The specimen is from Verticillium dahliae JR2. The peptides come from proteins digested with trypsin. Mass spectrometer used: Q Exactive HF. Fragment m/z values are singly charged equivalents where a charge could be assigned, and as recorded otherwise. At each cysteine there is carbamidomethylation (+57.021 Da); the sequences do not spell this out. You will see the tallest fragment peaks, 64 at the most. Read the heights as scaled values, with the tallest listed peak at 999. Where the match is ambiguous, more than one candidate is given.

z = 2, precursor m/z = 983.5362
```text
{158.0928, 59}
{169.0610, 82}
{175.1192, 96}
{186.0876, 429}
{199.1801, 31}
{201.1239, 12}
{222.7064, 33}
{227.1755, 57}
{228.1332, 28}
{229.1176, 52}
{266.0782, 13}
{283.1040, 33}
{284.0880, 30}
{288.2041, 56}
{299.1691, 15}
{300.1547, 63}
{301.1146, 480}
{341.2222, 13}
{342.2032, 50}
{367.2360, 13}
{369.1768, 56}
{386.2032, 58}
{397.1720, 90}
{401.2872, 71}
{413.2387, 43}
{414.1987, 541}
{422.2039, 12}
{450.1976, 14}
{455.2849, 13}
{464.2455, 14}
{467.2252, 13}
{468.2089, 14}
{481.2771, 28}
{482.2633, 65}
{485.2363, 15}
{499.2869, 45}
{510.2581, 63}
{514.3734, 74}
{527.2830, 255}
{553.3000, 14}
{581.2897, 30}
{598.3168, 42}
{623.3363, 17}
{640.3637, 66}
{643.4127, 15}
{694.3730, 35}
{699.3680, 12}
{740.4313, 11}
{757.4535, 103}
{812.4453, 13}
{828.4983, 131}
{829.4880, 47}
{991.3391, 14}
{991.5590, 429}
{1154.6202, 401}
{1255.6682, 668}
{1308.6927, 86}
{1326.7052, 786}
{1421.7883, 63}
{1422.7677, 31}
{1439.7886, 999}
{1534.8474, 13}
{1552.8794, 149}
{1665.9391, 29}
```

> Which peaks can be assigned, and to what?
y1 +R = 175.1192; y2 +L = 288.2041; y3 +L = 401.2872; y4 +L = 514.3734; y5 +E = 643.4127; y6 +N = 757.4535; y7 +A = 828.4983; y8 +Y = 991.5590; y9 +Y = 1154.6202; y10 +T = 1255.6682; y11 +A = 1326.7052; y12 +L = 1439.7886; y13 +I = 1552.8794; b2 +NA = 186.0876; b3 +D = 301.1146; b4 +L = 414.1987; b5 +I = 527.2830; b6 +L = 640.3637; b8 +AT = 812.4453; y6-NH3 = 740.4313; y11-H2O = 1308.6927; y12-H2O = 1421.7883; y12-NH3 = 1422.7677; b2-NH3 = 169.0610; b3-H2O = 283.1040; b3-NH3 = 284.0880; b4-NH3 = 397.1720; b5-NH3 = 510.2581; b6-NH3 = 623.3363; b7-NH3 = 694.3730; a2 = 158.0928; a4 = 386.2032; a5 = 499.2869; int LI-CO = 199.1801; int DL-CO = 201.1239; int LI = 227.1755; int DL = 229.1176; int ADL = 300.1547; int DLI = 342.2032; int ADLI = 413.2387; int DLIL = 455.2849

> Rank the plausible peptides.
* NADLILATYYANELLLR, probability 99%

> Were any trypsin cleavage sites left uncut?
No missed cleavages.

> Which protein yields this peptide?
Peptidase M24 domain-containing protein (BJF96_g1723, A0AA44WSH2), residues 139 to 155.

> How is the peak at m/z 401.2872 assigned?
The signal at m/z 401.2872 is annotated y3: the last 3 residues (LLR), charge 1+.

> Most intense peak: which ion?
The signal at m/z 1439.7886 corresponds to y12, namely the last 12 residues (LATYYANELLLR), charge 1+.